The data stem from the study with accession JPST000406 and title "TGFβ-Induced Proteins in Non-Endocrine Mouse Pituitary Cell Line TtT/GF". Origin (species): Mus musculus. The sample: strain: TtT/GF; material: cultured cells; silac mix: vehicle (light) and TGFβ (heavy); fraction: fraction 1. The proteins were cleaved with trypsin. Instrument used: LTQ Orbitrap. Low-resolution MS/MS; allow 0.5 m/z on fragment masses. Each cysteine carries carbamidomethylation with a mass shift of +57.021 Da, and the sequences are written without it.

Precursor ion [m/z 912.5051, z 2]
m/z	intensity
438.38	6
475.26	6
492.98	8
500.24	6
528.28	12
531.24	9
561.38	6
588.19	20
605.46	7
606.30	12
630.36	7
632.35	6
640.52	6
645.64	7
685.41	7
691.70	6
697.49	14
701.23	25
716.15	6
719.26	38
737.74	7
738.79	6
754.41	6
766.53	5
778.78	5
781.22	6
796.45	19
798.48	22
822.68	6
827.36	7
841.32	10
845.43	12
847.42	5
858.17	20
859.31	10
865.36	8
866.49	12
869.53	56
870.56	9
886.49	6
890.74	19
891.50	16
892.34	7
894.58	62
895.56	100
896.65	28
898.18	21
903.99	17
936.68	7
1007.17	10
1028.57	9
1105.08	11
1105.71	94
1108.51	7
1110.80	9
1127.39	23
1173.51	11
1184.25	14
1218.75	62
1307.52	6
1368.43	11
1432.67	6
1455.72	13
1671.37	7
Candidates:
  DEFTIIPVLVGALSESK[Label:13C(6)] (prob. 0.99)
Mods: a heavy SILAC label on K17; Error: -3.7 ppm; Bond coverage: 8 of 16; Source protein: Protein MEMO1 (Memo1, Q91VH6); Protein's organism: Mus musculus; Residues the ladder does not order: D1-F3, P7-L9, A12-S14, E15-K17
Marked peaks: b4-H2O+ 475.26 | b4+ 492.98 | b5-H2O+ 588.19 | b5+ 606.30 | y6+ 640.52 | y7+ 697.49 | b6-H2O+ 701.23 | b6+ 719.26 | y8+ 796.45 | b7-H2O+ 798.48 | b9+ 1028.57 | y11+ 1105.71 | b10+ 1127.39 | y12+ 1218.75 | y14+ 1432.67 | b14+ 1455.72